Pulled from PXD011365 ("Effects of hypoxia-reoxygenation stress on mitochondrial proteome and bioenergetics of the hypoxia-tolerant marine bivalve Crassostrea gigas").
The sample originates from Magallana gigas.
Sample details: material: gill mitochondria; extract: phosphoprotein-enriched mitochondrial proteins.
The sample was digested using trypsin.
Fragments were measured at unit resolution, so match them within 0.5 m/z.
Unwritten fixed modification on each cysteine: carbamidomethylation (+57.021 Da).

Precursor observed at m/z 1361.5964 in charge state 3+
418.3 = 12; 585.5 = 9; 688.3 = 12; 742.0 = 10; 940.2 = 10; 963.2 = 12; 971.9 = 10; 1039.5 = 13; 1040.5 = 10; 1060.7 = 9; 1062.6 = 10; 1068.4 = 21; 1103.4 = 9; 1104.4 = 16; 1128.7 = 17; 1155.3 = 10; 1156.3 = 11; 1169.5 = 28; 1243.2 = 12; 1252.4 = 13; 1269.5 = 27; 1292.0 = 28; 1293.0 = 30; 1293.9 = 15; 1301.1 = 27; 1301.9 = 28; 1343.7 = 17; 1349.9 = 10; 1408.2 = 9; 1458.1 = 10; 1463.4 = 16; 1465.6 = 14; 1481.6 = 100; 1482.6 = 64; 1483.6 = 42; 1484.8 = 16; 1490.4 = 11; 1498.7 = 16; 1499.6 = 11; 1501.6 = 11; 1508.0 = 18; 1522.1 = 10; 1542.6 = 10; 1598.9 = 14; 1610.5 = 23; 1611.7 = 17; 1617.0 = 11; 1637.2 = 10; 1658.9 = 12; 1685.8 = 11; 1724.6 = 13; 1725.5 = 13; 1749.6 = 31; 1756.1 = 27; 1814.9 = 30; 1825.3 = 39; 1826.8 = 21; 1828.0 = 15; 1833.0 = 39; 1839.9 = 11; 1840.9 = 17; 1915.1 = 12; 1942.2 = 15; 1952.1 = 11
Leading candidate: KVEVEPEEVDDVDNSAASDLTDNEPSQTSMTDSEPSSK selected as M+1 (prob. 0.85); other (prob. 0.15)
Modified residues: none
Bond coverage: 13 of 37
Annotation:
418.3 = 12 = y4; 585.5 = 9 = n/a; 688.3 = 12 = n/a; 742.0 = 10 = n/a; 940.2 = 10 = n/a; 963.2 = 12 = n/a; 971.9 = 10 = n/a; 1039.5 = 13 = b9; 1040.5 = 10 = b9 M+1; 1060.7 = 9 = n/a; 1062.6 = 10 = b20-H2O^2; 1068.4 = 21 = y10; 1103.4 = 9 = n/a; 1104.4 = 16 = n/a; 1128.7 = 17 = y21^2; 1155.3 = 10 = n/a; 1156.3 = 11 = n/a; 1169.5 = 28 = y11; 1243.2 = 12 = y24^2; 1252.4 = 13 = n/a; 1269.5 = 27 = b11; 1292.0 = 28 = n/a; 1293.0 = 30 = n/a; 1293.9 = 15 = n/a; 1301.1 = 27 = b24^2; 1301.9 = 28 = n/a; 1343.7 = 17 = n/a; 1349.9 = 10 = b25^2; 1408.2 = 9 = n/a; 1458.1 = 10 = n/a; 1463.4 = 16 = n/a; 1465.6 = 14 = b13-H2O; 1481.6 = 100 = y14; 1482.6 = 64 = y14 M+1; 1483.6 = 42 = n/a; 1484.8 = 16 = n/a; 1490.4 = 11 = n/a; 1498.7 = 16 = b28-H2O^2; 1499.6 = 11 = n/a; 1501.6 = 11 = n/a; 1508.0 = 18 = b28^2; 1522.1 = 10 = y29^2; 1542.6 = 10 = b29-NH3^2 or b29-H2O^2; 1598.9 = 14 = n/a; 1610.5 = 23 = y15; 1611.7 = 17 = y15 M+1; 1617.0 = 11 = b30^2; 1637.2 = 10 = n/a; 1658.9 = 12 = n/a; 1685.8 = 11 = n/a; 1724.6 = 13 = y16; 1725.5 = 13 = y16 M+1; 1749.6 = 31 = y33^2; 1756.1 = 27 = n/a; 1814.9 = 30 = n/a; 1825.3 = 39 = n/a; 1826.8 = 21 = b17; 1828.0 = 15 = n/a; 1833.0 = 39 = b34^2; 1839.9 = 11 = n/a; 1840.9 = 17 = n/a; 1915.1 = 12 = n/a; 1942.2 = 15 = n/a; 1952.1 = 11 = n/a